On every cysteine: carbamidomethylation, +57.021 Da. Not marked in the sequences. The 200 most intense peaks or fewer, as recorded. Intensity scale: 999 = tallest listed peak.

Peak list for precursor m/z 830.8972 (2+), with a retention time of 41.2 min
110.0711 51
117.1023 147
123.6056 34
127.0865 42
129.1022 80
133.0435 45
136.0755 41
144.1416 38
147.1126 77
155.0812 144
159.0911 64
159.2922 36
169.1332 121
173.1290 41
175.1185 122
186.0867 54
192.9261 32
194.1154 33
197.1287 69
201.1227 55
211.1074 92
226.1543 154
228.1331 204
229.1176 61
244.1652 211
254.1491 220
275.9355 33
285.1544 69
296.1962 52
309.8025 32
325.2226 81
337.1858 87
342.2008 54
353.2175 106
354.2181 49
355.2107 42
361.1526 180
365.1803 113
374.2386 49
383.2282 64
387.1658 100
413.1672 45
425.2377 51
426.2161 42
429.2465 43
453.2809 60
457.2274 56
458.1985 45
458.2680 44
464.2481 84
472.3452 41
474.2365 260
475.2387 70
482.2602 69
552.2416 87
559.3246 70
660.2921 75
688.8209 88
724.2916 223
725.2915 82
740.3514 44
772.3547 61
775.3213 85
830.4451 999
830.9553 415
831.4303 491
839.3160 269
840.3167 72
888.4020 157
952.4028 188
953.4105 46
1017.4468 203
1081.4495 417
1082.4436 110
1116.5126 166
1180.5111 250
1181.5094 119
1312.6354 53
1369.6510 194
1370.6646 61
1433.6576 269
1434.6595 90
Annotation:
- y1, 175.12
- y4, 552.24
- y6, 724.29
- y7, 839.32
- y8, 952.40
- y9, 1081.45
- y10, 1180.51
- y12^2, 688.82
- y13, 1433.66
- b2, 228.13
- b3, 285.15
- y6-CH4SO, 660.29
- y7-CH4SO, 775.32
- y8-CH4SO, 888.40
- y9-CH4SO, 1017.45
- y10-CH4SO, 1116.51
- y12-CH4SO, 1312.64
- y13-CH4SO, 1369.65
- y14-H2O^2, 772.35
- b2-NH3, 211.11
- b4-NH3, 365.18
- b5-NH3, 464.25
- int(GPV), 254.15
- int(PVV), 296.20
- int(VEL), 342.20
- int(GPVV), 353.22
- int(PVVE), 425.24
- int(VELD), 457.23
- int(GPVV) M+1, 354.22
- y6 M+1, 725.29
- y7 M+1, 840.32
- y8 M+1, 953.41
- y9 M+1, 1082.44
- y10 M+1, 1181.51
- y13-CH4SO M+1, 1370.66
- y13 M+1, 1434.66
Putative peptide: VQGPVVELDGDEM(+15.99)TR (confident)
Modifications: oxidation on M13; Mass error: +1.5 ppm; Share of listed intensity explained: 48%

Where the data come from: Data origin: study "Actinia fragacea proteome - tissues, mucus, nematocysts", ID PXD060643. Material from Actinia fragacea was analysed. Proteins were cut into peptides with trypsin. Acquisition was done on Q Exactive HF.